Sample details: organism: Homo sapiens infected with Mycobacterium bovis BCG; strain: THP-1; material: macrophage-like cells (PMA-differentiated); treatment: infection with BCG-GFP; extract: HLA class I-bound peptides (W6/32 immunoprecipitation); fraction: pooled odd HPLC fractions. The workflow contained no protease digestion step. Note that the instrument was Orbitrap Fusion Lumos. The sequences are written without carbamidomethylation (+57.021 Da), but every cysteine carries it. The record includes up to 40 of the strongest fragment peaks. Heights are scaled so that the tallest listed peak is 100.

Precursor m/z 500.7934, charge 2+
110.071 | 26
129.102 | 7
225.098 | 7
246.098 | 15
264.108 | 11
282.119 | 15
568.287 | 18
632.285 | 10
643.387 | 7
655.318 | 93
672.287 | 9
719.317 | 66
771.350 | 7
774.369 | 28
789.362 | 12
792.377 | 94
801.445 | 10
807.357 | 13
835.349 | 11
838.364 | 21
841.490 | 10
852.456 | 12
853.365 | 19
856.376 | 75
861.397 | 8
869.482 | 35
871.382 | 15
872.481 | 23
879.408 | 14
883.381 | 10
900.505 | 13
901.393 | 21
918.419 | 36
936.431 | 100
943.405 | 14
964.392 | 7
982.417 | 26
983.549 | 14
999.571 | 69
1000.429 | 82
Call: KAIRSSPEL - strong
Mods: none
Formula: C43H77N13O14
Monoisotopic mass: 999.5713 Da
Precursor error: +1.0 ppm
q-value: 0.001
Measured neutral mass: 999.572 Da
Fragment annotation:
mz,ion
643.387,b6+
801.445,y7+
841.490,a8+
852.456,b8-NH3+
869.482,b8+
872.481,y8+